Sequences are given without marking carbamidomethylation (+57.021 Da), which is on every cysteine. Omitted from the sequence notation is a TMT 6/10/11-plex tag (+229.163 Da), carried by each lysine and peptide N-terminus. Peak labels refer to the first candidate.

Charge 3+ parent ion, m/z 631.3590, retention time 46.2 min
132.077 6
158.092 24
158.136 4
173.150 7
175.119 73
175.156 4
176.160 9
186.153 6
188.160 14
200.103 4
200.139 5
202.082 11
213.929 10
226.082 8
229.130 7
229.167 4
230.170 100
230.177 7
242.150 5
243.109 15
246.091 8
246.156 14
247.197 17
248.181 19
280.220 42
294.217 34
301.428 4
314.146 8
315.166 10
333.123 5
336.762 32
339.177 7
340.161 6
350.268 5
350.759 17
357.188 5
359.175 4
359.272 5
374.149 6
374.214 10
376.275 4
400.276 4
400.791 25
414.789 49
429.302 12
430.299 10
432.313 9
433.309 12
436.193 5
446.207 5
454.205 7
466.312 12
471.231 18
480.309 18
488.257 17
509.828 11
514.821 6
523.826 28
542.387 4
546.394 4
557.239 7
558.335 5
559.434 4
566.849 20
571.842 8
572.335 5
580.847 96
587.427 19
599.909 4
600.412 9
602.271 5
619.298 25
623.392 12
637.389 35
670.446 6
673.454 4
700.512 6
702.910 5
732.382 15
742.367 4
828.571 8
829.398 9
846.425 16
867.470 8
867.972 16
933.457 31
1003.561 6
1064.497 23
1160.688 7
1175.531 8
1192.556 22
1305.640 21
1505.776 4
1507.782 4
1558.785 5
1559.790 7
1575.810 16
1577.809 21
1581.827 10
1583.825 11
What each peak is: y1-NH3+ at 158.092 | y1+ at 175.119 | internal QA at 200.103 | internal SN at 202.082 | y2-NH3+ at 229.130 | tag ion at 230.170 | internal IQ at 242.150 | internal NQ at 243.109 | internal MN at 246.091 | y2+ at 246.156 | b1++ at 294.217 | internal NQA at 314.146 | internal SNL at 315.166 | internal MSN at 333.123 | b2++ at 350.759 | y3-NH3+ at 357.188 | internal NLM at 359.175 | internal MNQ at 374.149 | y3+ at 374.214 | b3++ at 414.789 | internal MSNL at 446.207 | y4-NH3+ at 471.231 | b4++ at 480.309 | y4+ at 488.257 | b5-H2O++ at 514.821 | b5++ at 523.826 | a1+ at 559.434 | b6-H2O++ at 571.842 | b6-NH3++ at 572.335 | b6++ at 580.847 | b1+ at 587.427 | y5-NH3+ at 602.271 | y5+ at 619.298 | b7++ at 637.389 | b2+ at 700.512 | b8++ at 702.910 | y6+ at 732.382 | b3+ at 828.571 | y7-NH3+ at 829.398 | y7+ at 846.425 | y8+ at 933.457 | y9+ at 1064.497 | b6+ at 1160.688 | y10-NH3+ at 1175.531 | y10+ at 1192.556 | y11+ at 1305.640
Likeliest peptide: KIQMSNLMNQAR (99%)
Mass error: +0.7 ppm
Cleavages seen: 11 of 11
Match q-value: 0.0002
Organism: Mus musculus

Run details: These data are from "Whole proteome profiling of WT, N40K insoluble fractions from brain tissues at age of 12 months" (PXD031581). The sample originates from Mus musculus. The sample: run type: fraction series; material: hippocampus; time: 12 months of age; extract: RIPA-insoluble fraction (8 M urea, 2% SDS); tmt mix: wild type and N40K transgenic; fraction: 36. Protease: trypsin. Spectra were acquired by HCD fragmentation; the instrument was Q Exactive HF.